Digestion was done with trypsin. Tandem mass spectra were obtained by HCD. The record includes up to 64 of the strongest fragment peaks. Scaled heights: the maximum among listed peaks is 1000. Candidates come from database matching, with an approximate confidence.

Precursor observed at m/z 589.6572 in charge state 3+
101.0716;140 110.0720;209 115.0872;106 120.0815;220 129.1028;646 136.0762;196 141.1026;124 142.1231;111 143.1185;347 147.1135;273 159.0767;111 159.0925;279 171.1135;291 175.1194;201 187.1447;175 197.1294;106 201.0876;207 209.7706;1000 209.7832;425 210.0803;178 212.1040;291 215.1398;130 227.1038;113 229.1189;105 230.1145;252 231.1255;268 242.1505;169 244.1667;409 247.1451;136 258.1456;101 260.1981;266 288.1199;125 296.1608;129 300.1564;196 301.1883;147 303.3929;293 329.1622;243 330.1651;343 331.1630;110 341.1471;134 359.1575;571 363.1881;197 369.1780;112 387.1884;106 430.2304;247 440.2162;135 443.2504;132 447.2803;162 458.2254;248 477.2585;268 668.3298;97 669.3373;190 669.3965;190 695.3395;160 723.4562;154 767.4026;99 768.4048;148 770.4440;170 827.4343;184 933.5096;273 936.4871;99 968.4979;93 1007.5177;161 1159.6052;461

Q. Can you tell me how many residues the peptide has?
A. 16 residues.

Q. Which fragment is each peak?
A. 147.1135 is y1, 244.1667 is y2, 301.1883 is y3, 669.3965 is y7, 770.4440 is y8, 933.5096 is y9, 1159.6052 is y11, 827.4343 is y15 2+, 215.1398 is b2, 129.1028 is y1-H2O, 768.4048 is y14-NH3 2+, 197.1294 is b2-H2O, 187.1447 is a2, 101.0716 is imm Q, 110.0720 is imm H, 136.0762 is imm Y

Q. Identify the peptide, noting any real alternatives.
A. {"ITQKHPEYTGPTLGPK": 0.99}

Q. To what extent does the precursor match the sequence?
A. theoretical_mz=589.6527; error=+7.6 ppm.

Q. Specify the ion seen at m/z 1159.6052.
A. m/z 1159.6052 is identified as y11, representing the last 11 residues (PEYTGPTLGPK), charge 1+.

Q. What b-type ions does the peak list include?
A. b2.

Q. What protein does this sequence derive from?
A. GH21596p (Dmel\CG5023, Q9I7J0), residues 109 to 124.